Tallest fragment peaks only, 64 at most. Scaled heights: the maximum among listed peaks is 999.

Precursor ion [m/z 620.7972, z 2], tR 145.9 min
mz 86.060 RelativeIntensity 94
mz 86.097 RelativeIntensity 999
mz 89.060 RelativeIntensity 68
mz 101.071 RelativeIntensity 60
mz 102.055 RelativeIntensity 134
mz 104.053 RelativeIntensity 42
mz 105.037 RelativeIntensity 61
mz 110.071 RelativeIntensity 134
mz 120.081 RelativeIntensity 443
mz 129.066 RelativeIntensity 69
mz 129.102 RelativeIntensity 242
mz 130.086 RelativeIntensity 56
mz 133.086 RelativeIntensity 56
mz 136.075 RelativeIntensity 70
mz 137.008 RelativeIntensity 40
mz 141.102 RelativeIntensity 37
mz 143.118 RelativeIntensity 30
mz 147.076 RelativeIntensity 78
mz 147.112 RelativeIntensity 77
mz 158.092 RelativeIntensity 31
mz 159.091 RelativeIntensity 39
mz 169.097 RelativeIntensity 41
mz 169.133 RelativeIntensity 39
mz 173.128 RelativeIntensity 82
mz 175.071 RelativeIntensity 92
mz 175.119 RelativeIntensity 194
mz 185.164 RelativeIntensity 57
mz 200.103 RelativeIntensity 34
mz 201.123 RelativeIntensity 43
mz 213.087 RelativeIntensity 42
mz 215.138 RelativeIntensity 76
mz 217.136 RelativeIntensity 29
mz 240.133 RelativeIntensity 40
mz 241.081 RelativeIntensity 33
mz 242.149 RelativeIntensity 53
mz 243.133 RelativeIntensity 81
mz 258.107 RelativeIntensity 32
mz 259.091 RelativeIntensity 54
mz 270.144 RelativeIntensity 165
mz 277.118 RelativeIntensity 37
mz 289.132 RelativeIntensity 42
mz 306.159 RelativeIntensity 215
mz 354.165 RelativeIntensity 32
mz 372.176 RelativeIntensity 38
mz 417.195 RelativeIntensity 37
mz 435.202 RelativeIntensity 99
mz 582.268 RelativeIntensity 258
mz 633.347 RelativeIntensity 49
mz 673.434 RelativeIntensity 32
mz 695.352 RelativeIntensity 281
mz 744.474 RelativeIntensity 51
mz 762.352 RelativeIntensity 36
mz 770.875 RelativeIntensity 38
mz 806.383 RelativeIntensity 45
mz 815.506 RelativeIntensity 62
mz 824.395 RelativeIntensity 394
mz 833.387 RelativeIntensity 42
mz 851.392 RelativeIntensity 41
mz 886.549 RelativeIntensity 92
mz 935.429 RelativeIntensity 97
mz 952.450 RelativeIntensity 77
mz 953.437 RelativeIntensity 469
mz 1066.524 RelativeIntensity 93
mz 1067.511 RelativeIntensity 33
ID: SSIQ(deam)ELFEMR (firm)
PTMs: deamidation on Q4
Formula: C53H85N13O19S
Intensity explained: 70%
Bond coverage: 8 of 9
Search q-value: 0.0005
Order taken from the database: none
Fragment ions:
- 86.097: imm. L/I
- 102.055: imm. E
- 104.053: imm. M
- 120.081: imm. F
- 147.076: a2
- 158.092: y1-NH3
- 173.128: internal-SI-CO
- 175.071: b2
- 175.119: y1
- 201.123: internal-SI
- 215.138: internal-IQ(deam)-CO
- 241.081: internal-Q(deam)E-H2O
- 243.133: internal-IQ(deam)
- 259.091: internal-Q(deam)E
- 270.144: b3-H2O
- 277.118: internal-FE
- 289.132: y2-NH3
- 306.159: y2
- 354.165: internal-IQ(deam)E-H2O
- 372.176: internal-IQ(deam)E
- 417.195: b4
- 435.202: y3
- 582.268: y4
- 695.352: y5
- 806.383: b7
- 824.395: y6
- 935.429: b8
- 953.437: y7
- 1066.524: y8

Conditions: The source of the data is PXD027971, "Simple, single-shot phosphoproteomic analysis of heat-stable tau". The study covers Macaca mulatta and Rattus norvegicus. Enzyme: trypsin. The instrument used was Q Exactive.